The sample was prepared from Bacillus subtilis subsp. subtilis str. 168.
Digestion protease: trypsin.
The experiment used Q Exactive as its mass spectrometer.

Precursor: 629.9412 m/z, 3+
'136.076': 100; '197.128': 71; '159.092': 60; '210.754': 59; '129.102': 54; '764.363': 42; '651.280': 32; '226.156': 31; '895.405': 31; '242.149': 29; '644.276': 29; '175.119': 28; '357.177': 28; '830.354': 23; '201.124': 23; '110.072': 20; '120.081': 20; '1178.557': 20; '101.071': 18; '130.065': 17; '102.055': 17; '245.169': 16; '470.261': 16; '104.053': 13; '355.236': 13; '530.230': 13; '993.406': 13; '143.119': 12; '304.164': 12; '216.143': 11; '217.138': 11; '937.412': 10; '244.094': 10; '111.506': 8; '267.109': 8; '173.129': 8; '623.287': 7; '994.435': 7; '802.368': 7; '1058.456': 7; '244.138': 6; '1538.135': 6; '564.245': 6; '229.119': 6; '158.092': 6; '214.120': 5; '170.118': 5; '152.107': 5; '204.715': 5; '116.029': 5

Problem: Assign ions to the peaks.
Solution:
y(1) +R 175.119
y(2) +E 304.164
y(4) +ME 564.245
y(5) +S 651.280
y(6) +L 764.363
y(7) +M 895.405
y(8) +Y 1058.456
b(2) +RS 244.138
b(5) +GND 530.230
b(6) +N 644.276
b(7) +W 830.354
b(8) +Y 993.406
y(1)-17 158.092
a(2) 216.143
internal-LS-28 173.129
internal-LS 201.124
immonium E 102.055
immonium M 104.053
immonium Y 136.076
immonium W 159.092

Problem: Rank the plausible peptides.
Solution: RSGNDNWYMLSMEER
ID confidence: very high, 99%

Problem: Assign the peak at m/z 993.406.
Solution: m/z: 993.406 | Ion: b(8) | Description: the first 8 residues (RSGNDNWY), charge 1+

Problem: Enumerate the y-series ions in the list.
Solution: y1, y2, y4, y5, y6, y7 and y8.

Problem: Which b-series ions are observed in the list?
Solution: b2, b5, b6, b7 and b8.